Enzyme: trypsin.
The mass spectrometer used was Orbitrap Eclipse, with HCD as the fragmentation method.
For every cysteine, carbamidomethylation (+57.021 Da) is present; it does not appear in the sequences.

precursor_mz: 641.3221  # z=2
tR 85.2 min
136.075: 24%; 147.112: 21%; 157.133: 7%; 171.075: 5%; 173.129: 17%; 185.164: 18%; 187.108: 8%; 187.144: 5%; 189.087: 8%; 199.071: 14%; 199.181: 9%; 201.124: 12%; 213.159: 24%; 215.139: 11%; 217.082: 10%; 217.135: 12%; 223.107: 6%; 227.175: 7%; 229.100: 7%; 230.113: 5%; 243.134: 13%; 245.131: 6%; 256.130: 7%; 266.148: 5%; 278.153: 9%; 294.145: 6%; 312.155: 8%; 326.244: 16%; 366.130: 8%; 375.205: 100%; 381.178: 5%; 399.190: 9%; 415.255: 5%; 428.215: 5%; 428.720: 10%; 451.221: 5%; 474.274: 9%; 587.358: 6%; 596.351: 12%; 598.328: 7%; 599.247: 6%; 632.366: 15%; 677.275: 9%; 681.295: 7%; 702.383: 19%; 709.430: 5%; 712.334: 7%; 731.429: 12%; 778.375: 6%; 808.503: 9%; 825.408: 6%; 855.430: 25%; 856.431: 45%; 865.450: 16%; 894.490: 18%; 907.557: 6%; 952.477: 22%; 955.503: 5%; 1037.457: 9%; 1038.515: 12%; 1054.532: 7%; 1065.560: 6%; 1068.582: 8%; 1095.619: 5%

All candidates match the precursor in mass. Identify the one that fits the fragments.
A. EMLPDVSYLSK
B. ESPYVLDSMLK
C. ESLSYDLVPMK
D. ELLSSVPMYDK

Answer: C (ESLSYDLVPMK).

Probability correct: 0.99
Explained peaks: y1 = 147.112 | y2 = 278.153 | y3 = 375.205 | y4 = 474.274 | y5 = 587.358 | y6 = 702.383 | y7 = 865.450 | y8 = 952.477 | y9 = 1065.560 | b2 = 217.082 | b2-H2O = 199.071 | b3-H2O = 312.155 | b4-H2O = 399.190 | b6-H2O = 677.275 | a2 = 189.087 | internal-SYD = 366.130 | internal-SLSY = 451.221 | Y immonium = 136.075